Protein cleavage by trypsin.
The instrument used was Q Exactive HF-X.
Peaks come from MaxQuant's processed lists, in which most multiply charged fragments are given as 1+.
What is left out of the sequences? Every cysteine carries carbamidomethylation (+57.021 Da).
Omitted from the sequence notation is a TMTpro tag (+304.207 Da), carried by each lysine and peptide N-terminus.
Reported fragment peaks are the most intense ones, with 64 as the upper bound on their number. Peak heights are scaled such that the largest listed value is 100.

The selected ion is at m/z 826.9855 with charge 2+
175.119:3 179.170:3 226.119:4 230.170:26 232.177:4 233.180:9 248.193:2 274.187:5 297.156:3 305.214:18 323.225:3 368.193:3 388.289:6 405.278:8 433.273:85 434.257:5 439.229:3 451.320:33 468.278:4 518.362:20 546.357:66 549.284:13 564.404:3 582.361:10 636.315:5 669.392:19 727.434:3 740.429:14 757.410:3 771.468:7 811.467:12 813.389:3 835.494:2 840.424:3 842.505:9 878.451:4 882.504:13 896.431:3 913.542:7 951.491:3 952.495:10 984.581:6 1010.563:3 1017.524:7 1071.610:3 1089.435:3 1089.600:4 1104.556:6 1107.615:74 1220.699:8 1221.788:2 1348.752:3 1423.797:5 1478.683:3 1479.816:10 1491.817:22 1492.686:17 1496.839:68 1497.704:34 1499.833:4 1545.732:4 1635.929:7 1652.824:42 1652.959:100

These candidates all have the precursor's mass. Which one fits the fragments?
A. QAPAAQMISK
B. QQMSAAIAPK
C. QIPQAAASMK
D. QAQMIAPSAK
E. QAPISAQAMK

Candidate C, QIPQAAASMK. b and y ions matched in the spectrum: 3 for A, 3 for B, 16 for C, 3 for D and 5 for E.

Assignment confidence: almost certain
Annotated peaks: 226.12 -> int(PQ), 297.16 -> int(PQA), 305.21 -> whole tag, 368.19 -> int(PQAA), 405.28 -> a1, 433.27 -> b1, 439.23 -> int(PQAAA), 451.32 -> y1, 518.36 -> a2, 546.36 -> b2, 582.36 -> y2, 669.39 -> y3, 740.43 -> y4, 771.47 -> b4, 811.47 -> y5, 842.51 -> b5, 882.50 -> y6, 913.54 -> b6, 984.58 -> b7, 1010.56 -> y7, 1071.61 -> b8, 1089.60 -> y8-H2O, 1107.62 -> y8, 1220.70 -> y9, 1652.96 -> precursor